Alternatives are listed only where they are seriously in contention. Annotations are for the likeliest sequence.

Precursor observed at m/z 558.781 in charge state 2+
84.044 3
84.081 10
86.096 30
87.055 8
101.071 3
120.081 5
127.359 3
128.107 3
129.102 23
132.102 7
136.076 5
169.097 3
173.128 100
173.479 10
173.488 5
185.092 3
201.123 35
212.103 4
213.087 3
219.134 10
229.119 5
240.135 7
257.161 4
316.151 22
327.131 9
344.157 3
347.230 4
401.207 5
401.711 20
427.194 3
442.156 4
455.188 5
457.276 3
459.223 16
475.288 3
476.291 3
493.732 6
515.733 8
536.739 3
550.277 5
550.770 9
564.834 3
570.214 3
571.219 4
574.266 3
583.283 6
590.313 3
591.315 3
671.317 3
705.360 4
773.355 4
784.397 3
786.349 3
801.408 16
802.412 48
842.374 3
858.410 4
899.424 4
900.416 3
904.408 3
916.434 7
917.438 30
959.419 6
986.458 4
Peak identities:
84.044	Q-NH3 immonium
84.081	K-NH3 immonium
86.096	L/I immonium
87.055	N immonium
101.071	Q immonium
132.102	y1
173.128	a2
185.092	DP-CO internal
201.123	b2
212.103	PN internal
213.087	DP internal
219.134	y2
229.119	LD internal
257.161	QK internal
316.151	b3
327.131	DPN internal
347.230	y3
401.207	y7++
442.156	DPND internal
455.188	PNDQ internal
457.276	y4-H2O
475.288	y4
583.283	PNDQK internal
590.313	y5
801.408	y7
916.434	y8
Likeliest peptide: SLDPNDQKSL (99%)
Mods: none | Explained intensity: 53% | Organism: Homo sapiens | Residues the ladder does not order: S1-L2, P4-N5

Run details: The specimen is from Homo sapiens. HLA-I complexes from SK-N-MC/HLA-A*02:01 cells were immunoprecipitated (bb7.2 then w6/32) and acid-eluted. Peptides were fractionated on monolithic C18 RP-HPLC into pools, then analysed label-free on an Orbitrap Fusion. Sample details: run type: fraction series; strain: SK-N-MC expressing HLA-A*02:01; material: cells; health: Ewing sarcoma; treatment: interferon gamma; dose: 100 IU/mL; time: 24 h; extract: HLA class I peptides (bb7.2 immunoprecipitation); fraction: 2. Keep in mind that nobody digested this sample with a protease before measuring it. Measured on Orbitrap Fusion (HCD).